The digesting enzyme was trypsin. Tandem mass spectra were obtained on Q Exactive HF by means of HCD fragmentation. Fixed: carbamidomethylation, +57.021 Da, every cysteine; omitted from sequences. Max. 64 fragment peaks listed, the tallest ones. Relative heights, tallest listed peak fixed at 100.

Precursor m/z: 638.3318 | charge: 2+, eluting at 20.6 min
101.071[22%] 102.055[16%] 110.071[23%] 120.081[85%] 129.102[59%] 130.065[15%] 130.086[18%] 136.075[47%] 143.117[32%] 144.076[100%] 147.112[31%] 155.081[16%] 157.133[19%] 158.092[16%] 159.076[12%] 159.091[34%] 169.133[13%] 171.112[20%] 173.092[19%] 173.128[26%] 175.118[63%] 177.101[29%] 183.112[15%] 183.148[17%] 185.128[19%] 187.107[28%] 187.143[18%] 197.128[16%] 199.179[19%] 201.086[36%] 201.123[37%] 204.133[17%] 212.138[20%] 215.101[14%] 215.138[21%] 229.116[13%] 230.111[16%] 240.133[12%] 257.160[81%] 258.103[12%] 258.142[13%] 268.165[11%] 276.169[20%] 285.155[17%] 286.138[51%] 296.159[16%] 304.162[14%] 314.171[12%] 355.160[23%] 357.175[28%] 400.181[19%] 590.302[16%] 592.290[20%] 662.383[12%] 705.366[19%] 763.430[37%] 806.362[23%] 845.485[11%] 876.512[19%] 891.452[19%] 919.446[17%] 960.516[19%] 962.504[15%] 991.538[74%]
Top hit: EALAWLADTTGK
Posterior probability: 0.99
Mods: none
Molecular formula: C57H90N14O19
Calculated mass: 1274.6507 Da
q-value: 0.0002
Order not shown by the fragments: E1-A2, W5-L6, A7-T10
Annotated peaks: 102.055 a1, 129.102 y1-H2O, 130.086 y1-NH3, 147.112 y1, 159.091 imm(W), 173.092 a2, 187.107 y2-NH3, 201.086 b2, 204.133 y2, 296.159 b3-H2O, 314.171 b3, 592.290 y6, 891.452 y8